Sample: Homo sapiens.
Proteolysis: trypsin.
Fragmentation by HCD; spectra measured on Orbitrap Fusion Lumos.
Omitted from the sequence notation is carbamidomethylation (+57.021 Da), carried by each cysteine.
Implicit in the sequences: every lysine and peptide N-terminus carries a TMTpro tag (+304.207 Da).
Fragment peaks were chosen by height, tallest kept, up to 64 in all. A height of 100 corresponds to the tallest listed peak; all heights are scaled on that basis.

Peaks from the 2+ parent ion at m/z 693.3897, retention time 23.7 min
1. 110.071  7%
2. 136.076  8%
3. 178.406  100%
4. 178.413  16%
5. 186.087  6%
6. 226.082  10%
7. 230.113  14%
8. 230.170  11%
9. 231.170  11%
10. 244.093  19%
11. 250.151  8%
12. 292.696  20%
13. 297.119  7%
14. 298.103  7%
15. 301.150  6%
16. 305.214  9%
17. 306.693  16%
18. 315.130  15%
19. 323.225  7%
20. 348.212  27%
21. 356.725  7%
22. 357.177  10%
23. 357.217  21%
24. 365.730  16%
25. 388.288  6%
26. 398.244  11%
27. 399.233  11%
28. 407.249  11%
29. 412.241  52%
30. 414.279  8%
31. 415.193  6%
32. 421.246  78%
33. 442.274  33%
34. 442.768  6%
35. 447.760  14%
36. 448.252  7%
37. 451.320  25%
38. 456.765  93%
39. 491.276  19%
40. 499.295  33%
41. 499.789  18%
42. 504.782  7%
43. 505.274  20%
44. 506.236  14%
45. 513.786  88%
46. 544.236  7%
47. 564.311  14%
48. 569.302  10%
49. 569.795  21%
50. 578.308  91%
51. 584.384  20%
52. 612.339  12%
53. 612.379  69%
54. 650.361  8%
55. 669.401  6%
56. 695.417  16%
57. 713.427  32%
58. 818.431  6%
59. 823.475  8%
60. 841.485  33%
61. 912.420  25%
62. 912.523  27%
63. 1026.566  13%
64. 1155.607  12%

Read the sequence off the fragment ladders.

The precursor ion (m/z 693.3897, charge 2+) has a neutral mass of 1384.765 Da.

The b series goes from the N-terminus, and its starting value is a proton (1.007):
b1 442.274: +441.267 = H with the terminal +304.21
b2 499.295: +57.021 = G
b3 612.379: +113.084 = L/I
b4 713.427: +101.048 = T
b5 841.485: +128.058 = Q
b6 912.523: +71.038 = A
b7 1026.566: +114.043 = N
b8 1155.607: +129.041 = E
MH+ minus water minus the last b ion: 212.15 = possibly L/I + V

These steps get as far as HGLTQANE[gap 212.15], leaving the gaps open. Any L could be I.

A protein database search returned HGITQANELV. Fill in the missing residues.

212.15 = LV (calculated 212.152)
The whole peptide comes to 1384.764 Da, against 1384.765 measured.

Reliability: confident, 99%
Fragment matches:
231.17 y2+
442.27 b1+
499.30 b2+
612.38 b3+
713.43 b4+
841.49 b5+
421.25 b5++
912.52 b6+
456.77 b6++
1026.57 b7+
513.79 b7++
1155.61 b8+
578.31 b8++
695.42 b4-H2O+
823.48 b5-H2O+
412.24 b5-H2O++
447.76 b6-H2O++
448.25 b6-NH3++
504.78 b7-H2O++
505.27 b7-NH3++
569.30 b8-H2O++
569.80 b8-NH3++
414.28 a1+
584.38 a3+
186.09 int AN
226.08 int NE-H2O
230.11 int TQ
244.09 int NE
297.12 int ANE-H2O
301.15 int TQA
315.13 int ANE
357.18 int NEL
415.19 int TQAN
110.07 imm. H
305.21 cleaved tag